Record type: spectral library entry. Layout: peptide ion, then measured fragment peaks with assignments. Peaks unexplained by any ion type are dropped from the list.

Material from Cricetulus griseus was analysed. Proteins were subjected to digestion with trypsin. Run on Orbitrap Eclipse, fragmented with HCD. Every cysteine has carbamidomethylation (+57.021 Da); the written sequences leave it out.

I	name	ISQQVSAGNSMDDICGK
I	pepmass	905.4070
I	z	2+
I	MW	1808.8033
Masse 200.139, Int. 40 int. QV-CO
Masse 201.123, Int. 30 b2+
Masse 204.134, Int. 102 y2+
Masse 216.098, Int. 68 int. SQ
Masse 228.135, Int. 42 int. QV
Masse 257.124, Int. 117 int. QQ
Masse 311.170, Int. 109 b3-H2O+
Masse 329.181, Int. 29 b3+
Masse 344.155, Int. 150 int. SQQ
Masse 356.195, Int. 34 int. QQV
Masse 364.164, Int. 252 y3+
Masse 439.230, Int. 27 b4-H2O+
Masse 443.223, Int. 140 int. SQQV
Masse 457.239, Int. 209 b4+
Masse 477.245, Int. 97 y4+
Masse 528.313, Int. 55 a5+
Masse 538.295, Int. 29 b5-H2O+
Masse 556.311, Int. 121 b5+
Masse 592.273, Int. 105 y5+
Masse 625.334, Int. 27 b6-H2O+
Masse 707.301, Int. 105 y6+
Masse 741.326, Int. 22 y14++
Masse 796.343, Int. 120 y15-H2O++
Masse 838.344, Int. 58 y7+
Masse 925.377, Int. 138 y8+
Masse 1039.417, Int. 106 y9+
Masse 1079.420, Int. 31 y10-NH3+
Masse 1096.437, Int. 444 y10+
Masse 1167.474, Int. 275 y11+
Masse 1236.495, Int. 31 y12-H2O+
Masse 1237.482, Int. 67 y12-NH3+
Masse 1254.505, Int. 1000 y12+
Masse 1353.577, Int. 287 y13+
Masse 1464.608, Int. 89 y14-NH3+
Masse 1481.637, Int. 85 y14+
Conf.: 99%